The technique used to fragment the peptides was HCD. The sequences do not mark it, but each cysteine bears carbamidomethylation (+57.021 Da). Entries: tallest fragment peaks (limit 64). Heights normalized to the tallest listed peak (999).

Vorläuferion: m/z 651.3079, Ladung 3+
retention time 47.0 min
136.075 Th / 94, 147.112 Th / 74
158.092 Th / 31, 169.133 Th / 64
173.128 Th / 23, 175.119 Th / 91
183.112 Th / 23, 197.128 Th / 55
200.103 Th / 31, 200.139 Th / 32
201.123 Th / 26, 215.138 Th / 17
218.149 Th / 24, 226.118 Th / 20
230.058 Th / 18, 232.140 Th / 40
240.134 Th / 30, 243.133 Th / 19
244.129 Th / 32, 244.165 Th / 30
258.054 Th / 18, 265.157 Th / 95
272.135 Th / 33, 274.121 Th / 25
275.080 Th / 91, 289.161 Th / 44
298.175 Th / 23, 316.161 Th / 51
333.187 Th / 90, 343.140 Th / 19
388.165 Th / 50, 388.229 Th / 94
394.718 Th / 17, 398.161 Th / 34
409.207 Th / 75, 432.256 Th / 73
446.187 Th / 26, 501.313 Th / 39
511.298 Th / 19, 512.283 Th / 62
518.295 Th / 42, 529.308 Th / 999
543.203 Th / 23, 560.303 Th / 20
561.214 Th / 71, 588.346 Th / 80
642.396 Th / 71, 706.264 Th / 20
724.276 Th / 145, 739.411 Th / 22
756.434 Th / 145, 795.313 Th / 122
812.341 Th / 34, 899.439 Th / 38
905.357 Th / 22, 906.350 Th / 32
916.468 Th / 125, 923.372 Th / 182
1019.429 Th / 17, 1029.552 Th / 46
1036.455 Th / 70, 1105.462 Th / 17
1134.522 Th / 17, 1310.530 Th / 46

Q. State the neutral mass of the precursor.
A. Result 1950.902 Da; calc: (m/z − 1.00728) × 3.

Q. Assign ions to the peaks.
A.
- 529.308: y5+
- 923.372: b8+
- 756.434: y7+
- 724.276: b6+
- 916.468: y8+
- 795.313: b7+
- 265.157: y5++
- 136.075: Imm-Y
- 175.119: y1+
- 275.080: CN internal
- 333.187: y3+
- 432.256: y4+
- 561.214: b5+
- 642.396: y6+
- 1036.455: b9+
- 169.133: PV-CO internal
- 512.283: y5-NH3+
- 197.128: PV internal
- 316.161: y3-NH3+
- 388.165: LCN internal
- 1029.552: y9+
- 1310.530: b11+
- 232.140: y2+
- 899.439: y8-NH3+
- 398.161: b7++
- 244.129: b2+
- 906.350: b8-NH3+
- 200.103: AQ internal
- 158.092: y1-NH3+
- 201.123: VT internal
- 446.187: b4+
- 274.121: LC internal
- 298.175: PVT internal
- 173.128: VT-CO internal
- 183.112: VT-H2O internal
- 543.203: b5-H2O+
- 739.411: y7-NH3+
- 905.357: b8-H2O+
- 226.118: b2-H2O+
- 706.264: b6-H2O+
- 511.298: y5-H2O+
- 1019.429: b9-NH3+

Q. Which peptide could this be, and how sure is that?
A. KDSDDYAQLCNIPVTGR
Confidence in the match: 99%

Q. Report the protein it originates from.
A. Latent-transforming growth factor beta-binding protein 1 (LTBP1, Q14766), residues 1568 to 1584.

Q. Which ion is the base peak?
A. m/z 529.308 is labelled y5+, which refers to the last 5 residues (PVTGR), charge 1+.